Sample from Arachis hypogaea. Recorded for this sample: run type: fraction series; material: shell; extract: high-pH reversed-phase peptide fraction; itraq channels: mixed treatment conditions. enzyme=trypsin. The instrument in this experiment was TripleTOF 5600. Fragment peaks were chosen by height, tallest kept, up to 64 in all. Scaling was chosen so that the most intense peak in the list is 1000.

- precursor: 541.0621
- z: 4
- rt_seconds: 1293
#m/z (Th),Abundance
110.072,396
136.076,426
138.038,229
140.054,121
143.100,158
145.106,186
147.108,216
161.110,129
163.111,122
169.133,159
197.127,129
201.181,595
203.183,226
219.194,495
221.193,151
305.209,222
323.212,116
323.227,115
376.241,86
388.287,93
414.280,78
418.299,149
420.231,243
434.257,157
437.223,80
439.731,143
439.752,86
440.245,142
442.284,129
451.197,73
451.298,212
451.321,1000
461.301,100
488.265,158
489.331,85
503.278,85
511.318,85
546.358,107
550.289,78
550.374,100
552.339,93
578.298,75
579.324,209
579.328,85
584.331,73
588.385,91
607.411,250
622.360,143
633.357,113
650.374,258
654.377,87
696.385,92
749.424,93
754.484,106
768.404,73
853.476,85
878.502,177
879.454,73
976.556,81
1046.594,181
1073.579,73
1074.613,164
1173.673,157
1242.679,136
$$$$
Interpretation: [+304.2054]-HHAVEPVVSFFGVK[+304.2054] [99%]
Formula: C88[13C]14H157N25[15N]2O24; Monoisotopic mass: 2160.2305 Da; Intensity explained: 29%; Bond coverage: 10 of 13; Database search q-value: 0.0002; Order not shown by the fragments: H1-H2, S9-F10, G12-V13
Fragment ions: 110.072 -> Imm-H; 414.280 -> a(1); 439.752 -> b(5)^2; 451.321 -> y(1); 488.265 -> b(6)^2; 579.328 -> b(2); 607.411 -> y(3); 622.360 -> a(3); 650.374 -> b(3); 749.424 -> b(4); 754.484 -> y(4); 1074.613 -> b(7); 1173.673 -> b(8); 1242.679 -> b(9)-H2O